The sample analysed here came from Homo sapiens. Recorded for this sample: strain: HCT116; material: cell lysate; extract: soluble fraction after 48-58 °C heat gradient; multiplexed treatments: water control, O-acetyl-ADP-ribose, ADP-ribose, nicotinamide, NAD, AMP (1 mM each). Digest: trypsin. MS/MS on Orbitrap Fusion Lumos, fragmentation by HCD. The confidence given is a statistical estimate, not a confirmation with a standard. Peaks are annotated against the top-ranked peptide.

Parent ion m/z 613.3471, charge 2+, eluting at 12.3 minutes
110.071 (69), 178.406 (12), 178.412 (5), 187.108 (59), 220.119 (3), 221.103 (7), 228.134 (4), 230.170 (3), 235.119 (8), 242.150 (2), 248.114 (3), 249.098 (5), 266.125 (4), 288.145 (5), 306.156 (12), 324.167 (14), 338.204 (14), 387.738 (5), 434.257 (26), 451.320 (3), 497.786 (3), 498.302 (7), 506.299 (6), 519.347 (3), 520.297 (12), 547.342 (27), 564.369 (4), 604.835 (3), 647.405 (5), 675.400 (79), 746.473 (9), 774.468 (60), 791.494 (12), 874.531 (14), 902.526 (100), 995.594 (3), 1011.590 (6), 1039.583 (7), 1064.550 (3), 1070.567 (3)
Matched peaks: 187.11 is y2 | 324.17 is y3 | 434.26 is b1 | 547.34 is b2 | 675.40 is b3 | 774.47 is b4 | 902.53 is b5 | 1039.58 is b6 | 520.30 is b6^2 | 306.16 is y3-H2O | 519.35 is a2 | 647.41 is a3 | 746.47 is a4 | 874.53 is a5 | 1011.59 is a6 | 604.84 is p-NH3^2 | 228.13 is internal QV | 235.12 is internal HP | 242.15 is internal IQ | 266.13 is internal QH | 110.07 is immonium H
Interpretation: (+304.21)-EIQVQHPA
ID confidence: firm, 99%
PTMs: a TMTpro tag on the N-terminus | Formula: C48[13C]7H89N13[15N]2O16 | Theoretical neutral mass: 1224.6787 Da | Explained intensity: 83% | Backbone bonds with an ion: 6 of 7 | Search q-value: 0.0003 | Observed mass: 1224.680 Da | Cleavage: one end was not made by the enzyme